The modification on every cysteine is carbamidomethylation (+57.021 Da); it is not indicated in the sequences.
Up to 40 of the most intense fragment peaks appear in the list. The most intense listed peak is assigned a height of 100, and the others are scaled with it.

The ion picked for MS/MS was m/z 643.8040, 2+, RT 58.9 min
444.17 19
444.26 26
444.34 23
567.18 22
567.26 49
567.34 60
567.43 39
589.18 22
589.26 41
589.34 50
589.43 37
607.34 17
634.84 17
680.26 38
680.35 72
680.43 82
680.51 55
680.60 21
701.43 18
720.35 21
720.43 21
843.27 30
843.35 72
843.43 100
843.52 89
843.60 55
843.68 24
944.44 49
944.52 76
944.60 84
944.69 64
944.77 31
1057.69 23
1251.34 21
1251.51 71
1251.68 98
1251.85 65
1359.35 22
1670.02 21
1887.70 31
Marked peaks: y6 = 843.43, y5 = 680.35, y4 = 567.26, y7 = 944.44, b5-H2O = 589.26, b6 = 720.35
Best match: DNLTYLDYNR
Match confidence: 0.90
Other possibilities: n/a
Formula: C56H83N15O20
Calculated monoisotopic mass: 1285.5939 Da
Mass error: -0.3 ppm
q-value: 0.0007
From protein: Aspartyl/glutamyl-tRNA(Asn/Gln) amidotransferase subunit B (gatB, P61345)
Protein positions: 136-145
Residues the ladder does not order: D1-L3, D7-R10

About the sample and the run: Species listed for the study: Mycoplasmoides genitalium G37 and Mycoplasma mycoides subsp. capri str. GM12. Sample details: strain: JCVI-Syn3A; material: membrane-enriched cell fraction; genotype: synthetic minimal genome; medium: SP4 medium with 3 mg/mL maltose; time: stationary phase; extract: trypsin/Lys-C digest, C18 cleanup. Cleavage enzyme: trypsin. Data were collected on LTQ Orbitrap Velos Pro.